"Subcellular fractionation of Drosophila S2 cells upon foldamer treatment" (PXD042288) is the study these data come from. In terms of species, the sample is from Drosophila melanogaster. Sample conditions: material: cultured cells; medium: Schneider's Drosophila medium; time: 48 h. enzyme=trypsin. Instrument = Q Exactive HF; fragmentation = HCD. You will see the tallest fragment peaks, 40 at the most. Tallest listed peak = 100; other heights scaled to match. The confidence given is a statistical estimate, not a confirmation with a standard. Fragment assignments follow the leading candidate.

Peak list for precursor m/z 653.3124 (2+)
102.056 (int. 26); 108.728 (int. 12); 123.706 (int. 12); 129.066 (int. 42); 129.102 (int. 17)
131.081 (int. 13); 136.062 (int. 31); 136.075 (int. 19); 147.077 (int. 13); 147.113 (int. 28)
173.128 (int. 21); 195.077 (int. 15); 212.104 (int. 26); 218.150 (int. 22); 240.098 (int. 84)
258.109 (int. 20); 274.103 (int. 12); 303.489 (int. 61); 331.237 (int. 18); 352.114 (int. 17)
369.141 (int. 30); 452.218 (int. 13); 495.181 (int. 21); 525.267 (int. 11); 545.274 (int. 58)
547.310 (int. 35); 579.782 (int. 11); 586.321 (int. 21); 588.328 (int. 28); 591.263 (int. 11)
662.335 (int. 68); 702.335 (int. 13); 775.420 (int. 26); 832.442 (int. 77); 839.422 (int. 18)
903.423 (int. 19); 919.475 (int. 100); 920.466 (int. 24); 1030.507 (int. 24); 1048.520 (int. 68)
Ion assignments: y1 +K 147.113; y2 +A 218.150; y3 +L 331.237; y5 +SE 547.310; y6 +D 662.335; y7 +L 775.420; y8 +G 832.442; y9 +S 919.475; y10 +E 1048.520; b2 +EQ 258.109; y1-18 129.102; y10-18 1030.507; y11-18^2+ 579.782; b2-18 240.098; b3-18 369.141; a1 102.056; int(ESG) 274.103
Suggested sequence: EQESGLDSELAK
Assignment confidence: 0.99
Monoisotopic mass: 1304.6096 Da
Mass error: +0.5 ppm
Explained intensity: 56%
Backbone bonds with an ion: 9 of 11
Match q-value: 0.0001
Source protein: Golgi microtubule-associated protein, isoform D (Gmap, A0A4D6K5M0)
Observed mass: 1304.610 Da
Order taken from the database: E1-Q2, S8-E9